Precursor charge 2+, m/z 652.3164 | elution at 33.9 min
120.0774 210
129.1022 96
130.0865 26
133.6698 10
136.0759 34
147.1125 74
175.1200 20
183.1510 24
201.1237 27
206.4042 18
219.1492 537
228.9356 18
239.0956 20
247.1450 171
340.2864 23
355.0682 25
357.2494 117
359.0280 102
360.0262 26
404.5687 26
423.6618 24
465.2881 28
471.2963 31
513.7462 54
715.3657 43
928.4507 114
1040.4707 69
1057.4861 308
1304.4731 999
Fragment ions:
  129.1022 y1-H2O
  130.0865 y1-NH3
  147.1125 y1
  219.1492 a2
  247.1450 b2
  357.2494 y3
  471.2963 y4
  928.4507 y8
  1040.4707 y9-NH3
  1057.4861 y9
Best hit: FVEDNNNNPLK
Confidence: 0.99
Calculated mass: 1302.6204 Da
Intensity explained: 47%
Observed mass: 1302.618 Da
Residues whose order the peaks leave open: F1-V2, D4-N7, P9-L10

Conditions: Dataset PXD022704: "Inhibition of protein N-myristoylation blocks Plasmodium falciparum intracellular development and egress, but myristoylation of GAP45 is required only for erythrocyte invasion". organism=Plasmodium falciparum 3D7. Sample details: strain: 3D7; material: schizont-stage parasites (saponin-lysed infected erythrocytes); treatment: vehicle (DMSO); time: 11 hours labelling, 34 to 45 hours post-invasion; medium: RPMI 1640 with Albumax II; extract: YnMyr-labelled proteins, neutravidin enriched. Cleaved with trypsin. Note that the instrument was Q Exactive.